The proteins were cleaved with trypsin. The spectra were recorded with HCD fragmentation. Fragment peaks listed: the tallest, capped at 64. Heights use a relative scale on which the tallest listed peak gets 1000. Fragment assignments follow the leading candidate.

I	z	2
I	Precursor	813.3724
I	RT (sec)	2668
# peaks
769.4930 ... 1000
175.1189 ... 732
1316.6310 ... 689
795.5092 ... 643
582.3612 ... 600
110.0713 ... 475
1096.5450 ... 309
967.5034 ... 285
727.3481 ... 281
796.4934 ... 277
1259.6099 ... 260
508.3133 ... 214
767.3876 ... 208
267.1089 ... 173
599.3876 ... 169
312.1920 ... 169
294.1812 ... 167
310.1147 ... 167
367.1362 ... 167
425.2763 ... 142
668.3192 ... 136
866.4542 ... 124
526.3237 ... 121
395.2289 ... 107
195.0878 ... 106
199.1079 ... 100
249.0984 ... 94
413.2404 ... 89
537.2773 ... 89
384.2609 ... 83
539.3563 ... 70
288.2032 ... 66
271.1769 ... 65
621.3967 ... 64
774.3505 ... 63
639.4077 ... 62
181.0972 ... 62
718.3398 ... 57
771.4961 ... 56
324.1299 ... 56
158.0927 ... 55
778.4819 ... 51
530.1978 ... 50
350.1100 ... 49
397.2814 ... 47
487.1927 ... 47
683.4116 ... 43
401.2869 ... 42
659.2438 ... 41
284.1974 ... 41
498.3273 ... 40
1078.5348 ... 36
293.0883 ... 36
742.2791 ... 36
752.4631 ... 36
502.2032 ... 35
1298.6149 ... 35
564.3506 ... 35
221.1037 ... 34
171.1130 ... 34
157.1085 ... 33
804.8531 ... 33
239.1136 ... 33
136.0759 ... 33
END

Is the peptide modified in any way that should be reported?
Yes, report carbamylation on the N-terminus.

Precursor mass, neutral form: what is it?
1624.730 Da, obtained as 2 × (m/z − 1.00728).

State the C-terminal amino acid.
Arginine [R].

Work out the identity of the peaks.
175.12 y1 +R, 537.28 y5, 668.32 y6 +M, 767.39 y7 +V, 866.45 y8 +V, 967.50 y9 +T, 1096.55 y10 +E, 1259.61 y11 +Y, 1316.63 y12 +G, 727.35 y13²⁺ +H, 310.11 b2 +(+43.01)-EH, 367.14 b3 +G, 530.20 b4 +Y, 659.24 b5 +E, 157.11 y1-H2O, 158.09 y1-NH3, 1078.53 y10-H2O, 1298.61 y12-H2O, 718.34 y13-H2O²⁺, 742.28 b6-H2O, 502.20 a4, 804.85 parent-NH3²⁺, 195.09 int HG, 487.19 int HGYE, 110.07 immonium H, 136.08 immonium Y

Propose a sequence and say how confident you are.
{"(+43.01)-EHGYETVVMGASFR": "probable"}

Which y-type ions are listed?
y1, y5, y6, y7, y8, y9, y10, y11, y12 and y13.